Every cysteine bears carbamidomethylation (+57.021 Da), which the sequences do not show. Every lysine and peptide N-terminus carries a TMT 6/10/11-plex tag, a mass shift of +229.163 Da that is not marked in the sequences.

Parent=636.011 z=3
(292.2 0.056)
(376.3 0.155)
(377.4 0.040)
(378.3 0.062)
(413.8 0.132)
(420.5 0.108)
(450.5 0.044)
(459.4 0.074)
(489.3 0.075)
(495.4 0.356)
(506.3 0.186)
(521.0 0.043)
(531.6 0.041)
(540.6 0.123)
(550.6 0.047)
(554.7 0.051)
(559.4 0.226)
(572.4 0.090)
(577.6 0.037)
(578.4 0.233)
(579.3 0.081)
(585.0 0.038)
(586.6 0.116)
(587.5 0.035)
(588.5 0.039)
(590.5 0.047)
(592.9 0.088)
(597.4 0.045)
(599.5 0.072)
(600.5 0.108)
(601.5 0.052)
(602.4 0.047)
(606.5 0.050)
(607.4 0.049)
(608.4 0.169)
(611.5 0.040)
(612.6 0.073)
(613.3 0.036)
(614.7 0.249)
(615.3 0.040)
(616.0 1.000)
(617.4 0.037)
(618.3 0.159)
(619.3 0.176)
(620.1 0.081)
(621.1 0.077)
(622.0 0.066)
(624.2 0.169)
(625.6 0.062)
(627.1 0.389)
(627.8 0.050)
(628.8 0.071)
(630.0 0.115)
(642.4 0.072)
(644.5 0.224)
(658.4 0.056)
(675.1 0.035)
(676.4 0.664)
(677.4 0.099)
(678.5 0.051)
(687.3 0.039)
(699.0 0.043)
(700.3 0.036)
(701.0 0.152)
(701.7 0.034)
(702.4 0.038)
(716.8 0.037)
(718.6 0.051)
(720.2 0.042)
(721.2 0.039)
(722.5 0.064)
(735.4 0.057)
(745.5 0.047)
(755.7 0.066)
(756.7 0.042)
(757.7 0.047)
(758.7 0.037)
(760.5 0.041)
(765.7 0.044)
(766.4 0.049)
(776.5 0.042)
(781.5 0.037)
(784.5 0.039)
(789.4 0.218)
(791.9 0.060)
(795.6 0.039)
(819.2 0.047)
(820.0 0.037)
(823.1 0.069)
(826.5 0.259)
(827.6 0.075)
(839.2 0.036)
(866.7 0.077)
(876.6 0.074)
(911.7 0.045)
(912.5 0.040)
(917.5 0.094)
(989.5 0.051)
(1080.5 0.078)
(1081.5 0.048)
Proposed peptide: GLQNLAYQLGLDESR, 0.99
PTMs: only the fixed ones
Theoretical neutral mass: 1905.0159 Da
Share of listed intensity explained: 44%
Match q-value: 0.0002
Source protein: Protein lin-52 homolog (LIN52, Q52LA3)
Residues: 86-100
Peak identities: 506.3: y_4 | 619.3: y_5 +L | 676.4: y_6 +G | 789.4: y_7 +L | 917.5: y_8 +Q | 1080.5: y_9 +Y | 540.6: y_9 2+ | 642.4: b_4 | 826.5: b_6 +LA | 413.8: b_6 2+ | 989.5: b_7 +Y | 495.4: b_7 2+ | 559.4: b_8 2+ +Q | 616.0: b_9 2+ +L | 644.5: b_10 2+ +G | 701.0: b_11 2+ +L | 620.1: y_5 isotope | 677.4: y_6 isotope | 827.6: b_6 isotope | 1081.5: y_9 isotope

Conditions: This one is from Homo sapiens. Proteins were subjected to digestion with trypsin. Instrument: Orbitrap Fusion Lumos (fragmentation by CID). The fragment scans are low resolution (about ±0.5 m/z).